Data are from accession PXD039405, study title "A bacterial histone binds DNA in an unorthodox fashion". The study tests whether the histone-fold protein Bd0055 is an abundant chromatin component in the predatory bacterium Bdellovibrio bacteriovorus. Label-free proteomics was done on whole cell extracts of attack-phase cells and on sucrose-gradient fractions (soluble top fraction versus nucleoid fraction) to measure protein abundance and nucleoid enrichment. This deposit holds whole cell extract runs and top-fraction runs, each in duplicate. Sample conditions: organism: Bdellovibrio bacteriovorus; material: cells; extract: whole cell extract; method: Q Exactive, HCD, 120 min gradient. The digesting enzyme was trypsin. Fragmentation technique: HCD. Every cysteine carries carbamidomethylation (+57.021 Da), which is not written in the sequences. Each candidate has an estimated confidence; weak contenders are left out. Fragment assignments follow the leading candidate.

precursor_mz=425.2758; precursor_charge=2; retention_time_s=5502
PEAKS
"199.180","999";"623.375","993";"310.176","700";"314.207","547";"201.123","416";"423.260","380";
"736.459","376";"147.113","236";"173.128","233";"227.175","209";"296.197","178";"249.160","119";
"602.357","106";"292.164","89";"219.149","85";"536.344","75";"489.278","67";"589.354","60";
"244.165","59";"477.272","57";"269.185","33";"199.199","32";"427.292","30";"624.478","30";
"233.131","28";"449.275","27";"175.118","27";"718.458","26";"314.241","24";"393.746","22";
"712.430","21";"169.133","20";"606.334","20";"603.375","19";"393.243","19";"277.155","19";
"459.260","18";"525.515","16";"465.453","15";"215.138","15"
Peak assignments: 147.113 -> y1 +K, 310.176 -> y2 +Y, 423.260 -> y3 +L, 536.344 -> y4 +I, 623.375 -> y5 +S, 736.459 -> y6 +I, 227.175 -> b2 +II, 314.207 -> b3 +S, 427.292 -> b4 +I, 292.164 -> y2-18, 296.197 -> b3-18, 199.180 -> a2, 173.128 -> int(IS-28), 201.123 -> int(IS), 249.160 -> int(LY-28), 277.155 -> int(LY), 477.272 -> int(SILY)
Top candidate: IISILYK (prob. 99%)
PTMs: none
Calculated mass: 848.5371 Da
Precursor mass error: -0.1 ppm
Bonds covered: 6 of 6
Protein match: Glutathionylspermidine synthase pre-ATP-grasp-like domain-containing protein (Bd3526, Q6MHL5)
Precursor neutral mass: 848.537 Da
Order not shown by the fragments: none